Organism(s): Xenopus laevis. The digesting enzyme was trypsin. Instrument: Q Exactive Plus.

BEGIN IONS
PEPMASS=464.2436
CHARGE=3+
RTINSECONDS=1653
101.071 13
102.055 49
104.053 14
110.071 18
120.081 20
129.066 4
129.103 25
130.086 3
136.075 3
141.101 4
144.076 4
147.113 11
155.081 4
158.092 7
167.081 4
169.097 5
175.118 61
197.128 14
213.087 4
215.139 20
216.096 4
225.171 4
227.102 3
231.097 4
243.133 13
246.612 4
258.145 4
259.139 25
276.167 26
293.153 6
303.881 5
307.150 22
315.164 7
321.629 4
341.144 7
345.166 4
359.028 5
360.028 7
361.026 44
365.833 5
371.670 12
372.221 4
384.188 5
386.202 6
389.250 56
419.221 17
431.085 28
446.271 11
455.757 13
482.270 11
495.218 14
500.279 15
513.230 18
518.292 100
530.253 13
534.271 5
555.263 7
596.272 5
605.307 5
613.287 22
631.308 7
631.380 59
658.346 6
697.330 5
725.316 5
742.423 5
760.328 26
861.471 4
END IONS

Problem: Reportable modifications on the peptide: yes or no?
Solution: No, nothing to report.

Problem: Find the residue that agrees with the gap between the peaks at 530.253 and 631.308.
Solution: A gap of 101.055 fits threonine (T), residue mass 101.048.

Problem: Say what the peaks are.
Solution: 175.118 is y_1, 276.167 is y_2, 389.250 is y_3, 518.292 is y_4, 631.380 is y_5, 861.471 is y_7, 315.164 is b_3, 530.253 is b_5, 631.308 is b_6, 158.092 is y_1-NH3, 259.139 is y_2-NH3, 372.221 is y_3-NH3, 500.279 is y_4-H2O, 742.423 is y_6-H2O, 169.097 is b_2-NH3, 384.188 is b_4-H2O, 513.230 is b_5-NH3, 613.287 is b_6-H2O, 307.150 is b_6-H2O++, 371.670 is b_7-H2O++, 197.128 is IT-H2O internal, 213.087 is TE-H2O internal, 215.139 is IT internal, 216.096 is SQ internal, 231.097 is TE internal, 243.133 is EI internal, 101.071 is imm Q, 102.055 is imm E

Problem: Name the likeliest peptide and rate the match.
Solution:
- KGESQTEIEITR (99%)

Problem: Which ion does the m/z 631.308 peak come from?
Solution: The m/z 631.308 peak is b_6, meaning the first 6 residues (KGESQT), charge 1+.